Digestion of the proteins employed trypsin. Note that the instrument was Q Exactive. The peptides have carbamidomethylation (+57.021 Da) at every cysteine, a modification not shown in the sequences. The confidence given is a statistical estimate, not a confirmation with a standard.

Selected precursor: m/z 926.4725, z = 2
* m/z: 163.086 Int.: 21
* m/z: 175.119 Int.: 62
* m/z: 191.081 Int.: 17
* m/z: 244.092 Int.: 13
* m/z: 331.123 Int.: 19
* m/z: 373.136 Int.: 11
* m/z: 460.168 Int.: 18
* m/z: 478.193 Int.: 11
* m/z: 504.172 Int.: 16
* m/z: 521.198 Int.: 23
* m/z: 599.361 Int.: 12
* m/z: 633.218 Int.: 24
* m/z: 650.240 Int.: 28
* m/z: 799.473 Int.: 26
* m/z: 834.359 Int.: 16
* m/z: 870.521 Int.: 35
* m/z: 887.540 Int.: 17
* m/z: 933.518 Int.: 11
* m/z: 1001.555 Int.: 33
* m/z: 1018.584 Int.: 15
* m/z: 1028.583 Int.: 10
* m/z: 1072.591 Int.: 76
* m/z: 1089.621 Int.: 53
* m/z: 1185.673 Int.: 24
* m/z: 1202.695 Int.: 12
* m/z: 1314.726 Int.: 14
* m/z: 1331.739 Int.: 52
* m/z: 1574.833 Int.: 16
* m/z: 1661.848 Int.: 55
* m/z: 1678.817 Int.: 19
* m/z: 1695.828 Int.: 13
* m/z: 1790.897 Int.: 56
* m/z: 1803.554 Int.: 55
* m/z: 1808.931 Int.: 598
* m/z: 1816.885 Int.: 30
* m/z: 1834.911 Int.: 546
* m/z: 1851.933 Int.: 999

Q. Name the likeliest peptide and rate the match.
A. {"(carb)-FSNEEIAMATVTALRR": "strong, 85%"}

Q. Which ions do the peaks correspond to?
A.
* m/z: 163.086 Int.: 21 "a1"
* m/z: 175.119 Int.: 62 "y1"
* m/z: 191.081 Int.: 17 "b1"
* m/z: 244.092 Int.: 13 "n/a"
* m/z: 331.123 Int.: 19 "internal SNE"
* m/z: 373.136 Int.: 11 "internal NEE"
* m/z: 460.168 Int.: 18 "internal SNEE"
* m/z: 478.193 Int.: 11 "n/a"
* m/z: 504.172 Int.: 16 "b4-NH3"
* m/z: 521.198 Int.: 23 "b4"
* m/z: 599.361 Int.: 12 "y5-NH3"
* m/z: 633.218 Int.: 24 "b5-NH3"
* m/z: 650.240 Int.: 28 "b5"
* m/z: 799.473 Int.: 26 "y7-NH3"
* m/z: 834.359 Int.: 16 "b7"
* m/z: 870.521 Int.: 35 "y8-NH3"
* m/z: 887.540 Int.: 17 "y8"
* m/z: 933.518 Int.: 11 "n/a"
* m/z: 1001.555 Int.: 33 "y9-NH3"
* m/z: 1018.584 Int.: 15 "y9"
* m/z: 1028.583 Int.: 10 "n/a"
* m/z: 1072.591 Int.: 76 "y10-NH3"
* m/z: 1089.621 Int.: 53 "y10"
* m/z: 1185.673 Int.: 24 "y11-NH3"
* m/z: 1202.695 Int.: 12 "y11"
* m/z: 1314.726 Int.: 14 "y12-NH3"
* m/z: 1331.739 Int.: 52 "y12"
* m/z: 1574.833 Int.: 16 "y14"
* m/z: 1661.848 Int.: 55 "y15"
* m/z: 1678.817 Int.: 19 "n/a"
* m/z: 1695.828 Int.: 13 "n/a"
* m/z: 1790.897 Int.: 56 "n/a"
* m/z: 1803.554 Int.: 55 "n/a"
* m/z: 1808.931 Int.: 598 "n/a"
* m/z: 1816.885 Int.: 30 "n/a"
* m/z: 1834.911 Int.: 546 "n/a"
* m/z: 1851.933 Int.: 999 "precursor"

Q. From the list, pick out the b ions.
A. b1, b4, b5 and b7.

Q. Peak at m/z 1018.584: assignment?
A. Ion: y9. m/z: 1018.584. Corresponds to the last 9 residues (MATVTALRR), charge 1+.